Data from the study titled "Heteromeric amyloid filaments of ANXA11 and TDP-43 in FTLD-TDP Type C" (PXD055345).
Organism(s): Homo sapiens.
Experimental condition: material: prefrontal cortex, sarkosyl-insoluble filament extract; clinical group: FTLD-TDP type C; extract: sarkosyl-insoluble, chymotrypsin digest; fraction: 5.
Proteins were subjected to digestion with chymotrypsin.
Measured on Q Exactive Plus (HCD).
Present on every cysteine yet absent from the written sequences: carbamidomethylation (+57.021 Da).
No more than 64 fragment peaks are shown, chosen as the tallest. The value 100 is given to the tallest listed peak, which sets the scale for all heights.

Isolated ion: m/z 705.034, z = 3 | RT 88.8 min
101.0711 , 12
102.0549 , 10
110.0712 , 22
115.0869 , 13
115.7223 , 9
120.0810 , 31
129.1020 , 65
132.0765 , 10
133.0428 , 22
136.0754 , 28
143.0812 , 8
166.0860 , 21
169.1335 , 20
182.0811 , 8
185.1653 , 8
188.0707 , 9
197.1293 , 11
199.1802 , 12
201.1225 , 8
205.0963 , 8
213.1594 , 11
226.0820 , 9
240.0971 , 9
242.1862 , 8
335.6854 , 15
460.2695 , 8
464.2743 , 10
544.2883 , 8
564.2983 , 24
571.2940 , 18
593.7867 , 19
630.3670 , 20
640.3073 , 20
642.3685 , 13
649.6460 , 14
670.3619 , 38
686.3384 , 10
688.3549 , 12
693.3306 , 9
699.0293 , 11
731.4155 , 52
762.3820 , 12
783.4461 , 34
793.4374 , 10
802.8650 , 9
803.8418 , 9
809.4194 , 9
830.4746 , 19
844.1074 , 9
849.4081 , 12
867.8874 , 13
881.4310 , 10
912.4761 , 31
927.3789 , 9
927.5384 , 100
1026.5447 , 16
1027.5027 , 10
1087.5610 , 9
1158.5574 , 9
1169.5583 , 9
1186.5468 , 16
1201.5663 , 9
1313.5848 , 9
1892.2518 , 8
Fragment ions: 205.0963: y1, 460.2695: y3, 630.3670: y5, 731.4155: y6, 830.4746: y7, 927.5384: y8, 464.2743: y8++, 1087.5610: y9, 544.2883: y9++, 571.2940: b6, 670.3619: b7, 335.6854: b7++, 783.4461: b8, 912.4761: b9, 1026.5447: b10, 1186.5468: b11, 593.7867: b11++, 1169.5583: b11-NH3, 762.3820: b15-NH3++, 642.3685: a7, 699.0293: prec-H2O+++, 169.1335: internal PV-CO, 185.1653: internal VI-CO, 197.1293: internal PV, 201.1225: internal VT, 213.1594: internal VI, 101.0711: immonium Q, 102.0549: immonium E, 133.0428: immonium C(cam)
Assignment: SARGAQVIENCPVTGIRVW 99%
Elemental formula: C91H149N29O27S | Theoretical neutral mass: 2112.0898 Da | Matched intensity: 54% | Backbone bonds with an ion: 11 of 18 | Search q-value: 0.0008 | Source protein: Sarcosine dehydrogenase, mitochondrial (SARDH, Q9UL12) | Location: 225-243 | Peptide ends: one end was not made by the enzyme